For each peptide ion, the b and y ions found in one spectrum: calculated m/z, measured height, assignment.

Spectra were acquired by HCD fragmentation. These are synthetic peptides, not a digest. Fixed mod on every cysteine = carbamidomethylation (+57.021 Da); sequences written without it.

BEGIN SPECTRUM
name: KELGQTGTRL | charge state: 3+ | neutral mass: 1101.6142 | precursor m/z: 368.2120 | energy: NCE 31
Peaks
> 258.145  9 "b2"
> 288.203  14 "y2"
> 371.229  26 "b3"
> 389.251  32 "y3"
> 428.250  34 "b4"
> 446.272  100 "y4"
> 547.320  34 "y5"
> 714.378  10 "b7"
END SPECTRUM

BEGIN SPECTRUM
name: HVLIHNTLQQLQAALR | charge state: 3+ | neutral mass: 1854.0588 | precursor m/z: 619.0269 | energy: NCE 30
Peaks
> 175.119  22 "y1"
> 237.135  46 "b2"
> 288.203  4 "y2"
> 300.684  22 "b5²⁺"
> 350.219  12 "b3"
> 357.706  56 "b6²⁺"
> 359.240  14 "y3"
> 408.230  98 "b7²⁺"
> 430.277  29 "y4"
> 463.303  22 "b4"
> 464.772  20 "b8²⁺"
> 528.801  44 "b9²⁺"
> 558.336  64 "y5"
> 592.830  40 "b10²⁺"
> 600.362  19 "b5"
> 649.372  5 "b11²⁺"
> 671.420  62 "y6"
> 696.889  23 "y12²⁺"
> 714.405  3 "b6"
> 748.920  3 "b13²⁺"
> 753.431  8 "y13²⁺"
> 799.478  73 "y7"
> 809.973  21 "y14²⁺"
> 859.507  10 "y15²⁺"
> 927.537  100 "y8"
> 928.536  38 "b8"
> 1040.621  29 "y9"
> 1056.595  13 "b9"
> 1141.669  18 "y10"
> 1255.712  11 "y11"
END SPECTRUM

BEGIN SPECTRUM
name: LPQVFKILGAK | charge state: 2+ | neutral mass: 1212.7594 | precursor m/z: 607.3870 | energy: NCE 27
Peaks
> 147.113  3 "y1"
> 211.144  5 "b2"
> 218.150  1 "y2"
> 275.171  4 "y3"
> 339.203  4 "b3"
> 388.255  2 "y4"
> 438.271  6 "b4"
> 501.340  3 "y5"
> 502.319  13 "y9²⁺"
> 534.334  1 "b10²⁺"
> 550.845  100 "y10²⁺"
> 585.340  2 "b5"
> 629.434  4 "y6"
> 713.434  2 "b6"
> 776.503  14 "y7"
> 826.519  2 "b7"
> 875.571  13 "y8"
> 939.603  2 "b8"
> 996.624  1 "b9"
> 1003.630  15 "y9"
> 1067.661  3 "b10"
> 1100.683  3 "y10"
END SPECTRUM

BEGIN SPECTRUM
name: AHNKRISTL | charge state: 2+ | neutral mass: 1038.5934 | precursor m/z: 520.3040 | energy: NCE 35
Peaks
> 132.102  6 "y1"
> 209.103  65 "b2"
> 226.124  2 "b4²⁺"
> 233.150  4 "y2"
> 304.175  3 "b5²⁺"
> 323.146  6 "b3"
> 360.717  3 "b6²⁺"
> 404.233  8 "b7²⁺"
> 416.256  3 "y7²⁺"
> 454.757  9 "b8²⁺"
> 484.785  47 "y8²⁺"
> 589.367  8 "y5"
> 607.342  3 "b5"
> 717.462  23 "y6"
> 831.505  100 "y7"
> 968.564  2 "y8"
END SPECTRUM

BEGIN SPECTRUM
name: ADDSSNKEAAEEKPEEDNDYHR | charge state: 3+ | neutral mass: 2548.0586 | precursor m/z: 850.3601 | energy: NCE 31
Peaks
> 175.119  19 "y1"
> 187.071  5 "b2"
> 302.098  8 "b3"
> 312.178  6 "y2"
> 389.130  4 "b4"
> 475.241  22 "y3"
> 587.742  38 "y9²⁺"
> 651.789  13 "y10²⁺"
> 704.311  20 "y5"
> 716.310  6 "y11²⁺"
> 718.300  6 "b7"
> 816.350  4 "y13²⁺"
> 819.338  13 "y6"
> 847.343  9 "b8"
> 851.869  14 "y14²⁺"
> 916.390  12 "y15²⁺"
> 918.380  10 "b9"
> 948.381  17 "y7"
> 980.438  10 "y16²⁺"
> 989.417  10 "b10"
> 1037.459  9 "y17²⁺"
> 1077.423  15 "y8"
> 1118.460  11 "b11"
> 1119.451  4 "b20²⁺"
> 1124.491  6 "y19²⁺"
> 1174.476  100 "y9"
> 1182.005  5 "y20²⁺"
> 1247.502  16 "b12"
END SPECTRUM

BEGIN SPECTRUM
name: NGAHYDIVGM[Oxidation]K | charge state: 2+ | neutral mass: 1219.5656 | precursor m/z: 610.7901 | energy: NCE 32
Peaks
> 147.113  89 "y1"
> 172.072  71 "b2"
> 243.109  28 "b3"
> 294.148  16 "y2"
> 351.170  60 "y3"
> 380.168  57 "b4"
> 489.739  100 "y8²⁺"
> 553.769  29 "y10²⁺"
> 658.258  64 "b6"
> 678.349  21 "y6"
> 771.342  60 "b7"
> 841.412  70 "y7"
> 870.410  27 "b8"
> 927.432  46 "b9"
> 978.471  51 "y8"
END SPECTRUM

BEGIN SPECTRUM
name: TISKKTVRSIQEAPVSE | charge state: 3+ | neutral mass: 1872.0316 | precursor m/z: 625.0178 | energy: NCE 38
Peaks
> 148.060  81 "y1"
> 215.139  18 "b2"
> 235.092  100 "y2"
> 302.171  7 "b3"
> 431.214  6 "y4"
> 501.309  2 "b9²⁺"
> 557.851  5 "b10²⁺"
> 558.361  6 "b5"
> 621.880  21 "b11²⁺"
> 686.401  49 "b12²⁺"
> 721.920  75 "b13²⁺"
> 770.446  15 "b14²⁺"
> 819.981  7 "b15²⁺"
> 886.499  4 "y16²⁺"
> 1114.694  3 "b10"
> 1371.795  4 "b12"
> 1442.833  7 "b13"
END SPECTRUM

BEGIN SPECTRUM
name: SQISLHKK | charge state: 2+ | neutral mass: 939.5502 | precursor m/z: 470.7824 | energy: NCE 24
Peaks
> 147.113  56 "y1"
> 216.098  99 "b2"
> 275.208  15 "y2"
> 329.182  13 "b3"
> 363.237  9 "y6²⁺"
> 412.267  10 "y3"
> 427.266  5 "y7²⁺"
> 525.351  5 "y4"
> 612.383  67 "y5"
> 666.357  6 "b6"
> 725.467  100 "y6"
> 794.452  14 "b7"
END SPECTRUM

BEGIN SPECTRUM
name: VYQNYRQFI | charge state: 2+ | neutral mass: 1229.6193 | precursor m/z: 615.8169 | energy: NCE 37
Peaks
> 132.102  23 "y1"
> 263.139  15 "b2"
> 279.170  11 "y2"
> 391.198  6 "b3"
> 563.330  20 "y4"
> 726.393  29 "y5"
> 824.405  14 "b6"
> 840.436  88 "y6"
> 952.464  18 "b7"
> 968.495  100 "y7"
> 1131.558  31 "y8"
END SPECTRUM

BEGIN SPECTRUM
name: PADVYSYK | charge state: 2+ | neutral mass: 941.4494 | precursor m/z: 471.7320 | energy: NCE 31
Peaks
> 147.113  71 "y1"
> 169.097  45 "b2"
> 284.124  39 "b3"
> 310.176  28 "y2"
> 383.193  14 "b4"
> 397.208  26 "y3"
> 546.256  6 "b5"
> 560.271  30 "y4"
> 633.288  57 "b6"
> 659.340  19 "y5"
> 774.367  68 "y6"
> 845.404  100 "y7"
END SPECTRUM